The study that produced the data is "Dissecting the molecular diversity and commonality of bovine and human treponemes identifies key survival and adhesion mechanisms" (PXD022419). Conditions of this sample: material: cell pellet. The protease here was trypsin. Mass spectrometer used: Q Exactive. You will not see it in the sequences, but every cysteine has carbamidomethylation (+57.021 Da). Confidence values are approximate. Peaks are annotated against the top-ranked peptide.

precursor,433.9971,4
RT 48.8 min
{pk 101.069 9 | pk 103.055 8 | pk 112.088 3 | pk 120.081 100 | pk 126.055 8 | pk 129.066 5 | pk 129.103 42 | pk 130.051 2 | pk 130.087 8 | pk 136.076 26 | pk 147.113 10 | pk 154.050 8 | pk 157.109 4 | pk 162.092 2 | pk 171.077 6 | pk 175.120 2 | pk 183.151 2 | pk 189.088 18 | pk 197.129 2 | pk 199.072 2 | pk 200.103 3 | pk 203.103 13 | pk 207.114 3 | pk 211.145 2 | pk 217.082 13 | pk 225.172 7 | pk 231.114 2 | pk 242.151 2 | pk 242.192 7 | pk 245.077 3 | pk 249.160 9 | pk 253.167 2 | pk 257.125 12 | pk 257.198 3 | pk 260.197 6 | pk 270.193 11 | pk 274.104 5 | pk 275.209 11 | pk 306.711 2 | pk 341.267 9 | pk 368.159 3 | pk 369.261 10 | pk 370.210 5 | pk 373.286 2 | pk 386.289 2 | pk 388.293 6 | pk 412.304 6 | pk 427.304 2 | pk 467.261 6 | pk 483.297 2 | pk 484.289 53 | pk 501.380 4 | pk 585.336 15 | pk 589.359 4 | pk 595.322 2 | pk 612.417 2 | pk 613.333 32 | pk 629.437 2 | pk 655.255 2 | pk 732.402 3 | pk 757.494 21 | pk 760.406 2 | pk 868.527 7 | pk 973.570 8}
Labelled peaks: y1 = 147.113, y2 = 275.209, y3 = 388.293, y4 = 501.380, y5 = 629.437, y7 = 757.494, y7+++ = 253.167, y9 = 973.570, b2 = 270.193, b3 = 369.261, b4 = 484.289, b5 = 613.333, b6 = 760.406, y1-H2O = 129.103, y1-NH3 = 130.087, y2-H2O = 257.198, y5-NH3++ = 306.711, y8-H2O = 868.527, b4-NH3 = 467.261, b5-H2O = 595.322, a3 = 341.267, a5 = 585.336, a6 = 732.402, internal GA = 129.066, internal SE-CO = 189.088, internal SE-H2O = 199.072, internal AQ = 200.103, internal SE = 217.082, internal QL = 242.151, internal DE = 245.077, internal GAQ = 257.125, internal SEG = 274.104, internal GAQL = 370.210, imm(R-NH3) = 112.088, imm(F) = 120.081
Proposed sequence: RLVDEFSEGAQLLKK
Estimated probability: 99%
PTMs: none; Calculated mass: 1731.9519 Da; Error: +4.2 ppm; From protein: CobW C-terminal domain-containing protein (HMPREF9195_02029, A0AA87TE72); Protein positions: 132-146